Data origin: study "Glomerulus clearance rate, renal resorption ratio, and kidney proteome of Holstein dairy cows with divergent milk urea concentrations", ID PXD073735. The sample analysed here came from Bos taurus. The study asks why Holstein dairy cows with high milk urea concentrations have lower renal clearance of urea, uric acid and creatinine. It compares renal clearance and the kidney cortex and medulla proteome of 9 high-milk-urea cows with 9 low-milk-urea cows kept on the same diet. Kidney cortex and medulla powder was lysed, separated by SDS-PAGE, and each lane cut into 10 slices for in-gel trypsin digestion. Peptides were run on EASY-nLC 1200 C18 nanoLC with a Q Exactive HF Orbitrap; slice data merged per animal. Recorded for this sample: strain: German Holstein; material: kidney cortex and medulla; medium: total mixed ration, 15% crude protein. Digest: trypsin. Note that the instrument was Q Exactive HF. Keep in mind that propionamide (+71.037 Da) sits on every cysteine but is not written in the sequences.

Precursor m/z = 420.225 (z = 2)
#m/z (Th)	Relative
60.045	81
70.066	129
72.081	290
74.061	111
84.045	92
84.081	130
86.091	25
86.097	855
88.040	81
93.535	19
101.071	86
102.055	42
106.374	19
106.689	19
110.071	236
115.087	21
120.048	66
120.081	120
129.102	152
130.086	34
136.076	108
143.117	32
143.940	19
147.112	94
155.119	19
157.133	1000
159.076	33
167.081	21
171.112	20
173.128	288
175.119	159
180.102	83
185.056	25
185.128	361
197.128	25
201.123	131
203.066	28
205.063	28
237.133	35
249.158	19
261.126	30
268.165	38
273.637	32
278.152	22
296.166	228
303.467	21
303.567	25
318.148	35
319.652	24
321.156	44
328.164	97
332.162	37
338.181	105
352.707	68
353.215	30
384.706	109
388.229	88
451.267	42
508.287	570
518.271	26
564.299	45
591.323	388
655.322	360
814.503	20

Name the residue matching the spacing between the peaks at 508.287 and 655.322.
The distance between the peaks is 147.035, which fits the residue mass of methionine (M) with oxidation, 147.035.

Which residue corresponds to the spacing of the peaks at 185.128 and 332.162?
The observed gap, 147.034, agrees with the residue mass of methionine (M) with oxidation, 147.035.

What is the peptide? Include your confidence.
1. ALM[Oxidation]GLYR	high, 98%

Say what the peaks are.
y1 at 175.12 | y2 at 338.18 | y3 at 451.27 | y4 at 508.29 | y5 at 655.32 | y5 2+ at 328.16 | y6 2+ at 384.71 | b2 at 185.13 | b3 at 332.16 | y2-NH3 at 321.16 | y5-CH4SO at 591.32 | y5-CH4SO 2+ at 296.17 | y5-NH3 2+ at 319.65 | y6-CH4SO 2+ at 352.71 | b3-CH4SO at 268.17 | a2 at 157.13 | internal GL-CO at 143.12 | internal GL at 171.11 | internal M[Oxidation]G at 205.06 | internal LM[Oxidation] at 261.13 | internal LM[Oxidation]G at 318.15 | Imm-L/I at 86.10 | Imm-Y at 136.08

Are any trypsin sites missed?
There are none.

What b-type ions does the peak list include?
b2 and b3.